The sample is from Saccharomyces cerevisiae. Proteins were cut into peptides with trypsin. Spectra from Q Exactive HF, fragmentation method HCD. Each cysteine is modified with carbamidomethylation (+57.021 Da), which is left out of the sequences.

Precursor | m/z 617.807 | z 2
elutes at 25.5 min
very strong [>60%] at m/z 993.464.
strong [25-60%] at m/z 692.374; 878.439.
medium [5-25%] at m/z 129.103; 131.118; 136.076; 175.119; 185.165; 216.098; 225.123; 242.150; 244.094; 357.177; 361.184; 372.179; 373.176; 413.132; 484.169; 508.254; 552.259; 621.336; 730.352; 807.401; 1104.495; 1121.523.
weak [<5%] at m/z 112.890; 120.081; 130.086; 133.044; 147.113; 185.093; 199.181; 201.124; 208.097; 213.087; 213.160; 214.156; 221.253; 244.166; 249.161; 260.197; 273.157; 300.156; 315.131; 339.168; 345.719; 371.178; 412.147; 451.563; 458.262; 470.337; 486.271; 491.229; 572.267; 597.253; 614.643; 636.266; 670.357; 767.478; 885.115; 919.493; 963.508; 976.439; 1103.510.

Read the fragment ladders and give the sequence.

Given a precursor m/z of 617.807 and a charge of 2+, the neutral mass equals 1233.599 Da.

y ladder, starting at 19.018 for water plus a proton, read from the C-terminus:
y1 175.119: +156.101 = R
y 361.184: +186.065 = a gap (could be W, or A + D, or E + G, in either order)
y 508.254: +147.070 = F
y 621.336: +113.082 = L/I
y 692.374: +71.038 = A
y 807.401: +115.027 = D
y 878.439: +71.038 = A
y 993.464: +115.025 = D
y 1121.523: +128.059 = Q
MH+ - last y ion: 113.08 = L/I

b series, N-terminal end first, starting from the mass of a proton (1.007):
b2 242.150: +241.143 = a gap (could be L/I + Q, in either order)
b3 357.177: +115.027 = D

Putting the steps together: LQDADALF{186.065}R. This is not a full sequence. Any L could be I.

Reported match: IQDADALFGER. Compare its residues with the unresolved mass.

186.065 Da is GE, whose residues add up to 186.064.
Its calculated mass is 1233.599 Da, and the precursor gives 1233.599.

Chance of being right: 0.99
Labelled peaks: [(120.081, "Imm-F"), (175.119, "y1"), (214.156, "a2"), (216.098, "int. QD-CO"), (225.123, "b2-NH3"), (242.150, "b2"), (244.094, "int. QD"), (300.156, "int. DAL"), (315.131, "int. QDA"), (339.168, "b3-H2O"), (357.177, "b3"), (361.184, "y3"), (491.229, "y4-NH3"), (508.254, "y4"), (552.259, "y10-H2O²⁺"), (597.253, "b6-NH3"), (621.336, "y5"), (692.374, "y6"), (807.401, "y7"), (878.439, "y8"), (976.439, "y9-NH3"), (993.464, "y9"), (1103.510, "y10-H2O"), (1104.495, "y10-NH3"), (1121.523, "y10")]